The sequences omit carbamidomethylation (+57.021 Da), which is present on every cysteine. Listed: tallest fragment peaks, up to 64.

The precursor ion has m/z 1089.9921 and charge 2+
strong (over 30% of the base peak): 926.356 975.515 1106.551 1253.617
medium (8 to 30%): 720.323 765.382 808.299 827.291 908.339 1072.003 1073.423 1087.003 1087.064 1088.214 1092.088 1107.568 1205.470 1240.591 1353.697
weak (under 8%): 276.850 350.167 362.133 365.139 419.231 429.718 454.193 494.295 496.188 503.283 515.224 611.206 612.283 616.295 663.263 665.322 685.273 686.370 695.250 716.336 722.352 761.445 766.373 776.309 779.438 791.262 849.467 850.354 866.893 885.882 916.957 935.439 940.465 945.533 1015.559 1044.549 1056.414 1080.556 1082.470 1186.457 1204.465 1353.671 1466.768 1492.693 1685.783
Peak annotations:
  503.283 y4
  765.382 y6
  975.515 y8
  1106.551 y9
  1253.617 y10
  496.188 b4
  611.206 b5
  827.291 b7
  926.356 b8
  1073.423 b9
  1204.465 b10
  908.339 b8-H2O
  1056.414 b9-NH3
  1186.457 b10-H2O
Top hit: MSNYDTDVFMPIFDDIQK
Match probability: 90%
Modifications: none
Molecular formula: C97H143N21O32S2
Calculated monoisotopic mass: 2177.9649 Da
Intensity explained: 47%
Bond coverage: 8 of 17
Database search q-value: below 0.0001
Neutral mass: 2177.970 Da
Order not shown by the fragments: M1-Y4, T6-D7, P11-I12, F13-D14, D15-K18

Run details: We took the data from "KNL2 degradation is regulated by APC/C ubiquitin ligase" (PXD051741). The sample comes from Arabidopsis thaliana. Recorded for this sample: extract: IgG bead affinity purification, in-gel tryptic digest. The peptides come from proteins digested with trypsin. MS used: maXis.